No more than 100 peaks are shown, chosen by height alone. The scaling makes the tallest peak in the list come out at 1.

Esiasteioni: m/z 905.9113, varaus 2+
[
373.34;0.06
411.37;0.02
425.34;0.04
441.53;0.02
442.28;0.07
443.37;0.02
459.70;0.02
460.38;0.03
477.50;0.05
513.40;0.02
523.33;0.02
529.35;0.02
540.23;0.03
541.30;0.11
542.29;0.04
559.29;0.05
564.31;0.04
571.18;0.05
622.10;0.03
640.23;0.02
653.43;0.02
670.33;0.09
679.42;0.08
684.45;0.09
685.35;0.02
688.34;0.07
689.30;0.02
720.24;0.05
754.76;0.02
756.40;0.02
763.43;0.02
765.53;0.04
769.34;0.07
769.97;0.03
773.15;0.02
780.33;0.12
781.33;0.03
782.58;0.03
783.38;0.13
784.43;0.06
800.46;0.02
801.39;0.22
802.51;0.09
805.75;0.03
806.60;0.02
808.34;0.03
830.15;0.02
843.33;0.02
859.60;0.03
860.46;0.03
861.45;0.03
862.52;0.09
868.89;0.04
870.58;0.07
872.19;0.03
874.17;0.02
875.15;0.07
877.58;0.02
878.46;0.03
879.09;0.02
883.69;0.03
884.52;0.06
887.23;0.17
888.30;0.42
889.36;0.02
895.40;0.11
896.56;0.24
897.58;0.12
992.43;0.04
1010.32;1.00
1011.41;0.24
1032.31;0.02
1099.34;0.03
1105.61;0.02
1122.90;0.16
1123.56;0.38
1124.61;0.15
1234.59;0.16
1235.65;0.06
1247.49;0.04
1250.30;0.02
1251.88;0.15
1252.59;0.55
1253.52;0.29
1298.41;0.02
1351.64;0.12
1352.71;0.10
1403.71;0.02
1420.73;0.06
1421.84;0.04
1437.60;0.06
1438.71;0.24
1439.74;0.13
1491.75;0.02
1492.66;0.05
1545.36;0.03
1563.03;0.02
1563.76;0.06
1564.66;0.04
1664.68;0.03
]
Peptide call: SGEVSVELN[+0.9840]DTDSSAATK - highly likely, 90%
Modifications: deamidation on N9
Chemical formula: C72H119N19O35
Mass error: -2.0 ppm
Matched intensity: 64%
Protein match: Outer surface protein A (ospA, P0CL66)
Neutral mass: 1809.808 Da
Residues whose order the peaks leave open: G2-E3, S13-A15
Annotation:
1010.32 y10
1252.59 y12
1123.56 y11
1253.52 y12 isotope
1438.71 y14
1011.41 y10 isotope
801.39 b8
1234.59 y12-H2O
1124.61 y11 isotope
1439.74 y14 isotope
783.38 b8-H2O
780.33 y8
1351.64 y13
895.40 y9
541.30 b6-H2O
1352.71 y13 isotope
670.33 b7-H2O
862.52 y17 2+
802.51 b8 isotope
679.42 y7
769.34 y15 2+
688.34 b7
442.28 b5-H2O
784.43 b8-H2O isotope
1420.73 y14-H2O
1563.76 b16
1235.65 y12-H2O isotope
1492.66 b15
559.29 b6
564.31 y6
992.43 y10-H2O
1564.66 b16 isotope
1247.49 b12
1421.84 y14-H2O isotope
878.46 y9-NH3
781.33 y8 isotope
1664.68 b17
443.37 b5-H2O isotope
689.30 b7 isotope

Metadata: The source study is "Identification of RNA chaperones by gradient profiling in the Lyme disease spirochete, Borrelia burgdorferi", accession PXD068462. Organism: Borreliella burgdorferi. Gradient profiling of Borrelia burgdorferi lysate on a glycerol gradient to find RNA-binding proteins that co-sediment with small RNAs and nascent mRNAs. Proteins in each gradient fraction of one lysate were identified by label-free LC-MS/MS; candidate proteins were then tested for RNA chaperone activity in vitro. Sample details: run type: fraction series; strain: B31-5A4; material: cell lysate; medium: BSK-II medium; extract: glycerol gradient 10-40% fraction; fraction: fraction 5. Proteins were cut into peptides with trypsin. MS/MS on LTQ Orbitrap Velos, fragmentation by CID. Fragment tolerance: 0.5 m/z.